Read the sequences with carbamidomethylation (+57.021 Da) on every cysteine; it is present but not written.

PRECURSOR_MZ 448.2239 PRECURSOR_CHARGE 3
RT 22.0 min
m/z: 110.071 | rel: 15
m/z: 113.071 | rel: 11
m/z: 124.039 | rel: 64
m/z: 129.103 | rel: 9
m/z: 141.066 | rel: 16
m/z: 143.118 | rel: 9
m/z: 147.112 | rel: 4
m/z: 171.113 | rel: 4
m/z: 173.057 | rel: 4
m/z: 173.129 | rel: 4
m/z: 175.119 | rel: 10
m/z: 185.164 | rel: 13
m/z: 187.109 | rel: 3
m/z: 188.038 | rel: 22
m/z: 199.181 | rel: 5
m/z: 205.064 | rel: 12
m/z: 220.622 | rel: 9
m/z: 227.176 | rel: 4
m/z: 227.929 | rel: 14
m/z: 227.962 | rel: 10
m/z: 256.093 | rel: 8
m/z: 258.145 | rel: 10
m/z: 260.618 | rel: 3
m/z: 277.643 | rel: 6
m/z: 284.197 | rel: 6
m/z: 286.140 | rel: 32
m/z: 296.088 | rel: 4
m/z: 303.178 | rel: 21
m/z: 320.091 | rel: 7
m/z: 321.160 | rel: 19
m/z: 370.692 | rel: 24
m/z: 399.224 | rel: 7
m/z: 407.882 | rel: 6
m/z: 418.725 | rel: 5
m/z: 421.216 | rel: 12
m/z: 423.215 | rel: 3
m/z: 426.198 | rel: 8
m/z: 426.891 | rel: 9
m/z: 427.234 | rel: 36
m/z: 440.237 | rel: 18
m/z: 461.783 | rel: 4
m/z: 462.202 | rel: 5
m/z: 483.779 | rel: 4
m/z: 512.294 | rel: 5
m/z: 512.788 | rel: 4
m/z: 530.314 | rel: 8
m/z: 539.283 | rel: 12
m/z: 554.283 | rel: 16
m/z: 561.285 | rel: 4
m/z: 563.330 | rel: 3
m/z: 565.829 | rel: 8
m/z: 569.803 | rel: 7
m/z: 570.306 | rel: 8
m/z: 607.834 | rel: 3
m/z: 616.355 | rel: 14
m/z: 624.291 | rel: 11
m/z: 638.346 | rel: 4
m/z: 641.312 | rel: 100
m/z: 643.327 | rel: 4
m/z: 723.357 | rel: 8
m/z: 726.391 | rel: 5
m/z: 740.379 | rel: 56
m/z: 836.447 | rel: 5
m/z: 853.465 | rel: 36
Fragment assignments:
110.07: Imm-H
141.07: b(2)-CH4SO
143.12: internal GI-CO
171.11: internal GI
173.06: internal DG
175.12: y(1)
187.11: internal VS
199.18: internal IL-CO
205.06: b(2)
220.62: y(4)^2+
227.18: internal IL
256.09: b(3)-CH4SO
277.64: y(5)^2+
284.20: internal GIL
286.14: internal DGI
303.18: y(3)
320.09: b(3)
321.16: y(6)^2+
370.69: y(7)^2+
399.22: internal DGIL
418.73: y(8)-NH3^2+
423.22: y(4)-NH3
426.20: b(5)-CH4SO
426.89: precursor-CH4SO^3+
427.23: y(8)^2+
440.24: y(4)
483.78: y(9)^2+
512.29: y(10)^2+
539.28: b(6)-CH4SO
554.28: y(5)
561.29: y(11)-NH3^2+
569.80: y(11)^2+
570.31: y(11)^2+ M+1
624.29: y(6)-NH3
641.31: y(6)
643.33: y(12)^2+
723.36: y(7)-NH3
740.38: y(7)
836.45: y(8)-NH3
853.47: y(8)
Candidate peptides:
1) GM[+15.9949]DGILVSNHGAR, very high, 99%
Modifications: oxidation on M2
Chemical formula: C54H91N19O19S
Backbone bonds with an ion: 11 of 12
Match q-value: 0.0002
Observed mass: 1341.650 Da
Residues whose order the peaks leave open: G11-A12

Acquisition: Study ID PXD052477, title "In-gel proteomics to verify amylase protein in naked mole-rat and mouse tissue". Species in the dataset: Mus musculus and Heterocephalus glaber. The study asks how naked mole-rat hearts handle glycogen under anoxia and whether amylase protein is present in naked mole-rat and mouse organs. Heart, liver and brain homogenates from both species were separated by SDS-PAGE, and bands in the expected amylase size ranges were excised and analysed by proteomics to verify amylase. The sample: extract: in-gel tryptic digest. Proteins were cut into peptides with trypsin. Spectra were acquired by HCD fragmentation; the instrument was Orbitrap Exploris 480.